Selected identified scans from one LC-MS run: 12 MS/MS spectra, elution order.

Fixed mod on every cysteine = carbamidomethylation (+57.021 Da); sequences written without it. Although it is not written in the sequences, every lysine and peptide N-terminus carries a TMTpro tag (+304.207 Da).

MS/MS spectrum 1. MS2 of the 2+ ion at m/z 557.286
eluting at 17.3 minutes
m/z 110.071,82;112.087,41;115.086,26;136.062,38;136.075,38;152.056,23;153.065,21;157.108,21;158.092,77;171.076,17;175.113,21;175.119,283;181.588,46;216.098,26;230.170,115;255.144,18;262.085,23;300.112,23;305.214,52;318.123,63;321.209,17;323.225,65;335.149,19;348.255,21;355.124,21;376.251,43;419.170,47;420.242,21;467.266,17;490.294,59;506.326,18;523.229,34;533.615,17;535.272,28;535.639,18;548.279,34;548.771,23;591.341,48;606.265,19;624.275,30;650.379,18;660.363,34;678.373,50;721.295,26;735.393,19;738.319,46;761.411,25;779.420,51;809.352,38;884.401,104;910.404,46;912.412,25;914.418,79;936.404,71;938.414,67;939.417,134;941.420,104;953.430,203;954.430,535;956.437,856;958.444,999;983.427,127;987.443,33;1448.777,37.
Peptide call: ANTSTCR (0.99)
Mods: only the fixed ones | Elemental formula: C37[13C]7H77N13[15N]2O16S | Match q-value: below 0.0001 | Order not shown by the fragments: none
Peak assignments:
  175.119 y1
  158.092 y1-NH3
  318.123 y2-NH3
  490.294 b2
  305.214 intact tag
  779.420 b5
  678.373 b4
  591.341 b3
  419.170 y3-NH3
  738.319 y6
  376.251 b1
  112.087 imm(R-NH3)
  548.279 precursor-H2O^2
  660.363 b4-H2O
  523.229 y4
  624.275 y5
  721.295 y6-NH3
  761.411 b5-H2O
  548.771 precursor-NH3^2
  348.255 a1
  157.108 y1-H2O
  606.265 y5-H2O
  335.149 y2
  650.379 a4

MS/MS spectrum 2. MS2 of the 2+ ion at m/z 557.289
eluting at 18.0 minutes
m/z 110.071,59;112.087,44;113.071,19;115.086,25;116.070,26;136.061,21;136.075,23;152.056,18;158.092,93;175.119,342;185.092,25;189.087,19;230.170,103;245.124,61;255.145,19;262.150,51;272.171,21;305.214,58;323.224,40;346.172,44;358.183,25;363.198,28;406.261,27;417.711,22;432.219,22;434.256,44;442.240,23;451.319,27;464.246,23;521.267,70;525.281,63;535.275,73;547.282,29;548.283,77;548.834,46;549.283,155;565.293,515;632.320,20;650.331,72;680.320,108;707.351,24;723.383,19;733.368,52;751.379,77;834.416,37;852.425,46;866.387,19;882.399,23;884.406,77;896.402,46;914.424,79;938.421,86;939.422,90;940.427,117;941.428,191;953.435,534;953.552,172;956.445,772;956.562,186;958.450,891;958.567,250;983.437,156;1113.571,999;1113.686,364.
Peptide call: EDTTTSR (0.99)
Mods: only the fixed ones | Elemental formula: C38[13C]7H77N11[15N]2O19 | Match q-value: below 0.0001 | Order not shown by the fragments: none
Peak assignments:
  1113.571 precursor
  565.293 y5
  175.119 y1
  549.283 b2
  680.320 y6
  158.092 y1-NH3
  751.379 b4
  548.283 precursor-H2O^2
  650.331 b3
  245.124 y2-NH3
  305.214 intact tag
  733.368 b4-H2O
  262.150 y2
  852.425 b5
  112.087 imm(R-NH3)
  434.256 b1
  346.172 y3-NH3
  834.416 b5-H2O
  547.282 y5-H2O
  363.198 y3
  406.261 a1
  464.246 y4
  632.320 b3-H2O
  723.383 a4

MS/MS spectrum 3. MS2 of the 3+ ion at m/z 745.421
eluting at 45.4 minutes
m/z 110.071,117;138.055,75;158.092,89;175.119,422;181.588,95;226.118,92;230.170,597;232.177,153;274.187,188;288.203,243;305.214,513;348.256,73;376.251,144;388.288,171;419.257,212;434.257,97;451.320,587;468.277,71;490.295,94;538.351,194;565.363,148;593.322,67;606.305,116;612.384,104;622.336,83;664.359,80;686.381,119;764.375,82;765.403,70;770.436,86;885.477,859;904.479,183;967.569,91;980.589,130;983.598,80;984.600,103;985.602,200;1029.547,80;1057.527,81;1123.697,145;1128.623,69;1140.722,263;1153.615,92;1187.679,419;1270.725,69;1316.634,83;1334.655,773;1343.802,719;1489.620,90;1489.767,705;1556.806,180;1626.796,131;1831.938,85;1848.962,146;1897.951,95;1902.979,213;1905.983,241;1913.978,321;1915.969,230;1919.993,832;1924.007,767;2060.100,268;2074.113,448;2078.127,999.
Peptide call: NSSATRPQGPAGQLNK (0.90)
Mods: only the fixed ones | Elemental formula: C82[13C]14H162N26[15N]4O30 | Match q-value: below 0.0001 | Order not shown by the fragments: R6-Q13
Peak assignments:
  451.320 y1
  305.214 intact tag
  419.257 b1
  904.479 b6-NH3
  1556.806 b13
  565.363 y2
  664.359 b4
  765.403 b5
  593.322 b3

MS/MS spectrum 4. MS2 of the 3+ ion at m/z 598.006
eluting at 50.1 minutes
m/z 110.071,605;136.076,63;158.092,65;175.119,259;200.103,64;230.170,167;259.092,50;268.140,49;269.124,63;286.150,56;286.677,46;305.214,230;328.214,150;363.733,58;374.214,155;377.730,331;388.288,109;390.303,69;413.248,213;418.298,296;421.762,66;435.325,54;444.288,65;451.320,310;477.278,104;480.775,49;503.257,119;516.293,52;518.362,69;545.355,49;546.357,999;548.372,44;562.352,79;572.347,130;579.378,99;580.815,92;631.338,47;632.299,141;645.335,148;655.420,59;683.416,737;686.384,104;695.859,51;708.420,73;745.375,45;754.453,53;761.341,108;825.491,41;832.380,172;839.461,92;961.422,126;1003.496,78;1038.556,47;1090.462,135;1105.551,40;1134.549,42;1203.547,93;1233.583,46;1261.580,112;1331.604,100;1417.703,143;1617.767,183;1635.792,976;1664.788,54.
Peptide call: LQHAAQMEQK (0.99)
Mods: only the fixed ones | Elemental formula: C65[13C]14H132N18[15N]4O22S | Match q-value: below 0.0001 | Order not shown by the fragments: none
Peak assignments:
  546.357 b2
  683.416 b3
  110.071 imm(H)
  377.730 b4^2
  451.320 y1
  418.298 b1
  305.214 intact tag
  413.248 b5^2
  477.278 b6^2
  579.378 y2
  839.461 y4
  562.352 y2-NH3
  708.420 y3
  390.303 a1
  518.362 a2
  200.103 internal AQ
  655.420 a3
  754.453 b4
  1038.556 y6
  825.491 b5
Looks chimeric with: RQLEEAEEEAQR [z=3] - y1 175.119, y3 374.214, y4 503.257, y5 632.299, y6 761.341, y7 832.380, y8 961.422, y9 1090.462, y10 1203.547, y11 1331.604

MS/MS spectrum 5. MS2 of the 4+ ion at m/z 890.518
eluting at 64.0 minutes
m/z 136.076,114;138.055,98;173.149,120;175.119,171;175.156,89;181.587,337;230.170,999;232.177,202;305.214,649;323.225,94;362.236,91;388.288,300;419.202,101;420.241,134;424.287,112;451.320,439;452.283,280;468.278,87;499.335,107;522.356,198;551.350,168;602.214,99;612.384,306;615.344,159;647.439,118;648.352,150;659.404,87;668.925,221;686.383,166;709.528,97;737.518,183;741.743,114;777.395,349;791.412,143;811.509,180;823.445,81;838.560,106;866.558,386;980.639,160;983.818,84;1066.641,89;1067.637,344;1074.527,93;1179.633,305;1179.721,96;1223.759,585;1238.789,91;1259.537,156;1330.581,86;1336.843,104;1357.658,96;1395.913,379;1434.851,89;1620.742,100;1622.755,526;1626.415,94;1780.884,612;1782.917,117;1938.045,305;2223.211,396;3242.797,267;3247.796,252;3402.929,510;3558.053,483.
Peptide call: KEPKPEPMEEDLPENKK (0.99)
Mods: only the fixed ones | Elemental formula: C128[13C]35H269N27[15N]10O46S | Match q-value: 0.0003 | Order not shown by the fragments: P3-K4, P5-E6, P7-D11, P13-E14, N15-K16
Peak assignments:
  305.214 intact tag
  1223.759 y5
  451.320 y1
  2223.211 b11
  866.558 b2
  1395.913 b4
  612.384 y5^2
  1938.045 y11
  668.925 y6^2
  737.518 b1
  811.509 b6^2
  980.639 y3-NH3
  741.743 b11^3
  499.335 y3^2
  838.560 a2
  1336.843 y6
  602.214 internal PMEED
  709.528 a1
  1434.851 y7-NH3
  659.404 internal EPK

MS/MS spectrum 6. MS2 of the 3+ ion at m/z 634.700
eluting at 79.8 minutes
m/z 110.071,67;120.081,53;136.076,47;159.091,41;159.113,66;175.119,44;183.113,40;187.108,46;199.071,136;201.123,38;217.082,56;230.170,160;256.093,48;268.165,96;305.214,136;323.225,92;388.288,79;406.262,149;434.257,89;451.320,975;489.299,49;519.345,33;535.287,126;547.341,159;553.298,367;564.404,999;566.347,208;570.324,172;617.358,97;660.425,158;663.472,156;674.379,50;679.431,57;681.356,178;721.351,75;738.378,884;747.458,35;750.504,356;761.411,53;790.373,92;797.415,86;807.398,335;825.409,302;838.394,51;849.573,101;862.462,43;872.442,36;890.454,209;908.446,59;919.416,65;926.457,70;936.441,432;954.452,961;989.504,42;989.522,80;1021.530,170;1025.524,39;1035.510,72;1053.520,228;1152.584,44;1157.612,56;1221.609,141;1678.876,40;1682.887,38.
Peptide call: TM(ox)QGSEVVSVLK (0.99)
Mods: oxidation on M2 | Elemental formula: C70[13C]14H146N16[15N]4O26S | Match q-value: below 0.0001 | Order not shown by the fragments: none
Peak assignments:
  564.404 y2
  451.320 y1
  954.452 b6
  738.378 b4
  936.441 b6-H2O
  553.298 b2
  750.504 y4
  807.398 b5-H2O
  825.409 b5
  1053.520 b7
  890.454 b6-CH4SO
  681.356 b3
  663.472 y3
  406.262 b1
  1221.609 b9-H2O
  305.214 intact tag
  199.071 internal SE-H2O
  535.287 b2-H2O
  849.573 y5
  617.358 b3-CH4SO
  797.415 a5
  989.522 b7-CH4SO
  721.351 b4-NH3
  1035.510 b7-H2O
  926.457 a6
  159.113 internal VS-CO
  217.082 internal SE
  761.411 b5-CH4SO
  674.379 b4-CH4SO
  489.299 b2-CH4SO
  187.108 internal VS
  1152.584 b8
  1025.524 a7

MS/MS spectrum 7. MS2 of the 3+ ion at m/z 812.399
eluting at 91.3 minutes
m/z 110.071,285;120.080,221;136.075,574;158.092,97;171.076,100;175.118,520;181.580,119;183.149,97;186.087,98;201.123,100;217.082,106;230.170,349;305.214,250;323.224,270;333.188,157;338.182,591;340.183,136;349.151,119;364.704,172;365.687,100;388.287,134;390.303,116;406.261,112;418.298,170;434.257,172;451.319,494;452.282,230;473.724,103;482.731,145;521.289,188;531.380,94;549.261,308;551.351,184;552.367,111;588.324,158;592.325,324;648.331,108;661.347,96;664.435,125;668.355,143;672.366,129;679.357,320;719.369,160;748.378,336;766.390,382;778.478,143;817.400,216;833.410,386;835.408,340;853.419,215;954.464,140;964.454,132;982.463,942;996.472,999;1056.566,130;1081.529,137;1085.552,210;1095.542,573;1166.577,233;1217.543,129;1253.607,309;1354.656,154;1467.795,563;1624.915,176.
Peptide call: ESASSSEVTSAVYNAVSEGTR (0.99)
Mods: only the fixed ones | Elemental formula: C94[13C]7H164N26[15N]2O41 | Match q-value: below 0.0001 | Order not shown by the fragments: S17-E18, G19-T20
Peak assignments:
  996.472 y9
  982.463 b7
  136.075 imm(Y)
  1095.542 y10
  175.118 y1
  833.410 y8
  766.390 b5
  835.408 y16^2
  748.378 b5-H2O
  592.325 b3
  679.357 b4
  1253.607 y12
  549.261 y5
  305.214 intact tag
  1166.577 y11
  853.419 b6
  521.289 b2
  434.257 b1
  719.369 y7
  333.188 y3
  1354.656 y13
  954.464 a7
  1081.529 b8
  964.454 b7-H2O
  349.151 internal YNA
  406.261 a1
  648.331 y6
  217.082 internal SE
  201.123 internal VT
  186.087 internal NA
  158.092 y1-NH3
  661.347 b4-H2O

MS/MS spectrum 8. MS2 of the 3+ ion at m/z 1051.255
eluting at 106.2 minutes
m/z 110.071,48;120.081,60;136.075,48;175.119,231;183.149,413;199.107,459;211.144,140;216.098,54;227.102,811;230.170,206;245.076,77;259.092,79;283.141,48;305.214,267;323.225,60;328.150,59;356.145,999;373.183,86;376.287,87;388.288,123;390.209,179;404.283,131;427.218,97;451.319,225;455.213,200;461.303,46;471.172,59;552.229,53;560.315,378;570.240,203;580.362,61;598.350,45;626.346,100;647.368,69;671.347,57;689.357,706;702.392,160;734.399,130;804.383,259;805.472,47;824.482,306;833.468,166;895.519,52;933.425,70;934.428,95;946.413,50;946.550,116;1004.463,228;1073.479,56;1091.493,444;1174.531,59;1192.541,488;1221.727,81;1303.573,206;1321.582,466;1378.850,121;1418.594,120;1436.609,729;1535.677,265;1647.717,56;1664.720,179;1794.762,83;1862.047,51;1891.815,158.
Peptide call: VNESVIKPEQEFFTAPFEK (0.90)
Mods: only the fixed ones | Elemental formula: C128[13C]21H230N26[15N]6O41 | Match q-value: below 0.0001 | Order not shown by the fragments: N2-E3, P8-E11, F12-T14, P16-F17
Peak assignments:
  824.482 y4
  305.214 intact tag
  451.319 y1
  833.468 b5
  404.283 b1
  734.399 b4
  1378.850 b7
  946.550 b6
  376.287 a1
  647.368 b3
  580.362 y2
  120.081 imm(F)
  895.519 y5
  1862.047 b11
  805.472 a5

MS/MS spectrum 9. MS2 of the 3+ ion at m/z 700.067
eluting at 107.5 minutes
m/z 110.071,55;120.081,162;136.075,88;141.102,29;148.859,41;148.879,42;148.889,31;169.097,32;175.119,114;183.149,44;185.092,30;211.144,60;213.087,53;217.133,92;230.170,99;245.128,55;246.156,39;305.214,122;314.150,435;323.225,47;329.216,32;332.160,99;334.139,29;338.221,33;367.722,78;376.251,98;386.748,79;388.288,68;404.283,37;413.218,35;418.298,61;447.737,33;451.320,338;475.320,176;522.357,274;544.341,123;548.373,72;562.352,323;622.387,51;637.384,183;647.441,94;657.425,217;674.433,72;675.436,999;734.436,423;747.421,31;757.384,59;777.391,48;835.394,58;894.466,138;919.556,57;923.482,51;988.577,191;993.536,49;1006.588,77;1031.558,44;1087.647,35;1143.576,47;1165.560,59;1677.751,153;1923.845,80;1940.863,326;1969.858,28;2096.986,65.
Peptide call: AVSLPFSVVCPDAK (0.99)
Mods: only the fixed ones | Elemental formula: C83[13C]14H158N18[15N]4O26S | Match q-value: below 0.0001 | Order not shown by the fragments: P5-F6
Peak assignments:
  675.436 b4
  314.150 internal PFS-H2O
  734.436 y4
  451.320 y1
  562.352 b3
  522.357 y2
  657.425 b4-H2O
  988.577 b7-H2O
  637.384 y3
  475.320 b2
  120.081 imm(F)
  894.466 y5
  544.341 b3-H2O
  305.214 intact tag
  332.160 internal PFS
  376.251 b1
  647.441 a4
  217.133 internal PF-CO
  367.722 y4^2
  1006.588 b7
  211.144 internal LP
  919.556 b6
  245.128 internal PF
  213.087 internal PD
  993.536 y6
  183.149 internal LP-CO
  1087.647 b8-H2O
  447.737 y5^2
  185.092 internal PD-CO

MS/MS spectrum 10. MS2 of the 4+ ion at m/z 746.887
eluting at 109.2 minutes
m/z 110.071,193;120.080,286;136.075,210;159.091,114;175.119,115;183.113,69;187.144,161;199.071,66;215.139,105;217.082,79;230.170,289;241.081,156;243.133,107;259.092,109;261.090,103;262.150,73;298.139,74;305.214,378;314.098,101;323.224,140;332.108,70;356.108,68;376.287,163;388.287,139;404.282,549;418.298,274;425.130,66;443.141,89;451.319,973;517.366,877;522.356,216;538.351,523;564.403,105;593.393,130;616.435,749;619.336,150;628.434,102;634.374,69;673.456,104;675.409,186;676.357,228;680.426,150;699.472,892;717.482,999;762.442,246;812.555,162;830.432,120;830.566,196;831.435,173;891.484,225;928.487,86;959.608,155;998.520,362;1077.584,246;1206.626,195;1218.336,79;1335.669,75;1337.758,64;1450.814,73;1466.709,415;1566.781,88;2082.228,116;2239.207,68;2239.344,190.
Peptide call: VLVTIEEDDTVMEESVESHSK (0.99)
Mods: only the fixed ones | Elemental formula: C115[13C]14H212N26[15N]4O47S | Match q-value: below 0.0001 | Order not shown by the fragments: E7-V11, S15-V16
Peak assignments:
  717.482 b4
  451.319 y1
  699.472 b4-H2O
  517.366 b2
  616.435 b3
  404.282 b1
  538.351 y2
  1466.709 y10
  305.214 intact tag
  762.442 y4
  1077.584 y7
  891.484 y5
  830.566 b5
  1206.626 y8
  110.071 imm(H)
  675.409 y3
  376.287 a1
  812.555 b5-H2O
  187.144 internal TI-CO
  241.081 internal EE-H2O
  959.608 b6
  259.092 internal EE
  243.133 internal IE
  215.139 internal TI
  261.090 internal ME
  314.098 internal DDT-H2O
  217.082 internal DT
  1335.669 y9
  332.108 internal DDT
  199.071 internal DT-H2O
Looks chimeric with: DAQGPGPALEAFVSAAK [z=3] - y2 522.356, y3 593.393, b3 619.336, b4 676.357, y4 680.426, b6 830.432, b8 998.520

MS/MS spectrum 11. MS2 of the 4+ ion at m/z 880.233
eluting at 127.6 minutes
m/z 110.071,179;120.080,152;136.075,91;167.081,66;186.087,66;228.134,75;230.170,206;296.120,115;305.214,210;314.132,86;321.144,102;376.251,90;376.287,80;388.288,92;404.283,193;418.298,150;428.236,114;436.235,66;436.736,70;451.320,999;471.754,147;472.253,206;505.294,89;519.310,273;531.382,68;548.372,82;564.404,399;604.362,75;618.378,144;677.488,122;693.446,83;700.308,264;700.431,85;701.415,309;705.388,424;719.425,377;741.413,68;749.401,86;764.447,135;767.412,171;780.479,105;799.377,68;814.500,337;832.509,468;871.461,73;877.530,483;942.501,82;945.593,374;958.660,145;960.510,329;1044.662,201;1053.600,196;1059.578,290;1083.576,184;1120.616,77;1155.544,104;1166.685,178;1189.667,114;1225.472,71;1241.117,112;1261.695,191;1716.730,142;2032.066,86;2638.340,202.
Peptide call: AEITLLVQGQEPPGFWDVLGGEPSEIK (0.99)
Mods: only the fixed ones | Elemental formula: C149[13C]14H255N33[15N]4O48 | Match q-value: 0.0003 | Order not shown by the fragments: Q8-E11, P12-L19, G20-E22
Peak assignments:
  451.320 y1
  877.530 y5
  832.509 b5
  564.404 y2
  719.425 b4
  945.593 b6
  814.500 b5-H2O
  701.415 b4-H2O
  700.308 internal PPGFWD
  305.214 intact tag
  1044.662 b7
  120.080 imm(F)
  618.378 b3
  780.479 y4
  376.251 b1
  505.294 b2
  2032.066 y16
  314.132 internal EPS
  693.446 y3
  1120.616 y8
  228.134 internal VQ
  186.087 internal QG

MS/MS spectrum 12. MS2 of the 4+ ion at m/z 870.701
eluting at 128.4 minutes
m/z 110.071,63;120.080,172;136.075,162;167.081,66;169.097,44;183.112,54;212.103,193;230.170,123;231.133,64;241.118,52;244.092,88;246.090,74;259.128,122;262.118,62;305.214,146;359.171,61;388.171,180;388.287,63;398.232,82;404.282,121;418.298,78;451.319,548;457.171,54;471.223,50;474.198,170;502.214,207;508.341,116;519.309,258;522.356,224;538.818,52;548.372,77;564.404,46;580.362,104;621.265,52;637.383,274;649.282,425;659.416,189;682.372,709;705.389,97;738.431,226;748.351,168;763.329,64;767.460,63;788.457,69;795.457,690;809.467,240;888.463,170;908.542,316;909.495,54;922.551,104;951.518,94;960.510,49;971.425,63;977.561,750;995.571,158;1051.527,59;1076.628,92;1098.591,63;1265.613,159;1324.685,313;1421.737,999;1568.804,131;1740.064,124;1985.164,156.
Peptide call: VDYILSVMNVPNFDFPPEFYEHAK (0.99)
Mods: only the fixed ones | Elemental formula: C152[13C]14H241N31[15N]4O44S | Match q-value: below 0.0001 | Order not shown by the fragments: V7-D14, P17-E18
Peak assignments:
  1421.737 y9
  977.561 b6-H2O
  682.372 b3
  795.457 b4
  451.319 y1
  908.542 b5
  1324.685 y8
  519.309 b2
  522.356 y2
  212.103 internal PN
  659.416 y3
  120.080 imm(F)
  474.198 internal PNFD
  136.075 imm(Y)
  995.571 b6
  305.214 intact tag
  1568.804 y10
  404.282 b1
  951.518 y5
  1076.628 b7-H2O
  246.090 internal MN
  788.457 y4
  763.329 internal PPEFYE
  1098.591 y6
  110.071 imm(H)
  767.460 a4
  262.118 internal NF
  359.171 internal PNF
  621.265 internal PNFDF
  471.223 internal FPPE

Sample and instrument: The sample material stems from Mus musculus. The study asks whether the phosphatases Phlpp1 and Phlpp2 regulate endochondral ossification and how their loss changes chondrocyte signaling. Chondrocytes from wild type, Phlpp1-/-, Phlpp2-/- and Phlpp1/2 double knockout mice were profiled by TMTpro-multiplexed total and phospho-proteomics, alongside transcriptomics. Sample conditions: material: chondrocytes; extract: total protein (unenriched); fraction: 06. The protease used was trypsin. The instrument used was Orbitrap Fusion Lumos.